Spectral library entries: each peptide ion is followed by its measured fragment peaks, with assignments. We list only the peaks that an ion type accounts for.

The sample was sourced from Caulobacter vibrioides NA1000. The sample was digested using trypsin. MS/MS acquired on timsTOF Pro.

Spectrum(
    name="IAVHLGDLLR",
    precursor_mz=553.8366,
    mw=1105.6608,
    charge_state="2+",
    mz=np.array([308.1711, 393.2614, 401.2849, 421.2506, 506.3434, 516.3079, 534.3368, 573.3328, 686.4174, 706.3835, 823.4738, 922.5420, 993.5840, 1106.6624]),
    intensity=np.array([4, 10, 13, 15, 4, 3, 9, 42, 54, 3, 100, 38, 22, 94]),
    assignment=["internal-AVH", "a4", "y3", "b4", "a5", "y4", "b5", "y5", "y6", "b7", "y7", "y8", "y9", "parent"]
)
P(correct): 99%